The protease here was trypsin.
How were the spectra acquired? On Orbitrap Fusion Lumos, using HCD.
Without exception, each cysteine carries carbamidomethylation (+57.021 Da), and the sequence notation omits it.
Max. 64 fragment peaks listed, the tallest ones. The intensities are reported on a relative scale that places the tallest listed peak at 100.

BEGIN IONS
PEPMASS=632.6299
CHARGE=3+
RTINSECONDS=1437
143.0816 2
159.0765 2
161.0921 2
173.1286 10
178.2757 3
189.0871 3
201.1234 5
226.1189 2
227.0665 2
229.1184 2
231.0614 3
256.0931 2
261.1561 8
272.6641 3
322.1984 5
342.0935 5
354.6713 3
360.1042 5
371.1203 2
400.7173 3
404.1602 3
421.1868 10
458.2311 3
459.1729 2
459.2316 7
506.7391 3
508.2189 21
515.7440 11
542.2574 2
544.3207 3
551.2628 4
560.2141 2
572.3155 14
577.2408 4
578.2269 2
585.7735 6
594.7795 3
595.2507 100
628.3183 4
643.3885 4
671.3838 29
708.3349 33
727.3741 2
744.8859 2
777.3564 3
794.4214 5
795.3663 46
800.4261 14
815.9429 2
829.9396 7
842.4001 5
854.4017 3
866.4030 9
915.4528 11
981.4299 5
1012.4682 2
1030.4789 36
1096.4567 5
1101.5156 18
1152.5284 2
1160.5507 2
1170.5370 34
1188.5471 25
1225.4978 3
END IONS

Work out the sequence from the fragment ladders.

The precursor at m/z 632.6299 with charge 3+ has a neutral mass of 1894.868 Da.

Reading from the C-terminal end, the y series starts at water plus a proton (19.018):
y2 261.1561: +242.1383 = a gap that may be E + L/I, or K + N (this step gives no order)
y3 421.1868: +160.0307 = C(+57.02)
y4 508.2189: +87.0321 = S
y5 595.2507: +87.0318 = S
y6 708.3349: +113.0842 = L/I
y7 795.3663: +87.0314 = S
y8 866.4030: +71.0367 = A
y9 981.4299: +115.0269 = D
y10 1096.4567: +115.0268 = D
y11 1225.4978: +129.0411 = E
From the end of the y ladder to the whole peptide (MH+): 670.38 = residues not identified by this step

b ladder, read from the N-terminal end, beginning with a proton (1.007):
b2 189.0871: +188.0798 = a gap that may be G + M, or S + T (this step gives no order)
b4 459.2316: +270.1445 = a gap that may be N + R (this step gives no order)
b5 572.3155: +113.0839 = L/I
b6 671.3838: +99.0683 = V
b7 800.4261: +129.0423 = E
b8 915.4528: +115.0267 = D
b9 1030.4789: +115.0261 = D
b10 1101.5156: +71.0367 = A
b11 1188.5471: +87.0315 = S

Sequence with mass gaps: [188.0798][270.1445]LVEDDASLSSC[242.1383]. L stands for leucine or isoleucine, which have the same mass.

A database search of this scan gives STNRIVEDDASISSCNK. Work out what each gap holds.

188.0798 = ST (calculated 188.080)
270.1445 = NR (calculated 270.144)
242.1383 = NK (calculated 242.138)
Whole peptide: calculated 1894.869 Da, measured 1894.868.

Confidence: near certain
Peak annotations: 261.1561 [y2 +NK], 421.1868 [y3 +C], 508.2189 [y4 +S], 595.2507 [y5 +S], 708.3349 [y6 +I], 354.6713 [y6++], 795.3663 [y7 +S], 866.4030 [y8 +A], 981.4299 [y9 +D], 1096.4567 [y10 +D], 1225.4978 [y11 +E], 854.4017 [y15++], 189.0871 [b2 +ST], 459.2316 [b4 +NR], 572.3155 [b5 +I], 671.3838 [b6 +V], 800.4261 [b7 +E], 400.7173 [b7++], 915.4528 [b8 +D], 458.2311 [b8++], 1030.4789 [b9 +D], 515.7440 [b9++], 1101.5156 [b10 +A], 551.2628 [b10++], 1188.5471 [b11 +S], 594.7795 [b11++], 404.1602 [y3-NH3], 577.2408 [y5-H2O], 578.2269 [y5-NH3], 777.3564 [y7-H2O], 1012.4682 [b9-H2O], 506.7391 [b9-H2O++], 542.2574 [b10-H2O++], 1170.5370 [b11-H2O], 585.7735 [b11-H2O++], 161.0921 [a2], 544.3207 [a5], 643.3885 [a6], 1160.5507 [a11], 159.0765 [internal AS], 173.1286 [internal SI-CO], 201.1234 [internal SI], 229.1184 [internal VE], 231.0614 [internal DD], 342.0935 [internal EDD-H2O], 360.1042 [internal EDD], 459.1729 [internal VEDD]